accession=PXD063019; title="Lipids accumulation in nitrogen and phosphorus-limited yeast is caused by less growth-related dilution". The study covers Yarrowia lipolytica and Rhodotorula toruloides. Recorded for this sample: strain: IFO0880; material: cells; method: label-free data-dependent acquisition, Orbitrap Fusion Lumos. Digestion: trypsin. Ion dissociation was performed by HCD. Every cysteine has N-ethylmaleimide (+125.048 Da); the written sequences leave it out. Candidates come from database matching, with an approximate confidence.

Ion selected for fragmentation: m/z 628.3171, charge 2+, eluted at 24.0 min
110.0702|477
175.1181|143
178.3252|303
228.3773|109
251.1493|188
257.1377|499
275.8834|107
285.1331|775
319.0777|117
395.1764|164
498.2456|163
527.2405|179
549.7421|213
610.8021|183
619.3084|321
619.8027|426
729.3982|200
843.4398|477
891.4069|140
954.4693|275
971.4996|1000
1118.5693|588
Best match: HFQNGAGVNVGR (confidence 90%)
Modifications: none
Elemental formula: C53H82N20O16
Calculated mass: 1254.6218 Da
Explained intensity: 78%
Bond coverage: 5 of 11
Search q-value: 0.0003
Order not fixed by the main ion series: G5-G11
Marked peaks:
110.07 → imm. H
175.12 → y1
257.14 → a2
285.13 → b2
395.18 → b3-H2O
527.24 → b4
619.31 → precursor-H2O 2+
619.80 → precursor-NH3 2+
729.40 → y8
843.44 → y9
954.47 → y10-NH3
971.50 → y10
1118.57 → y11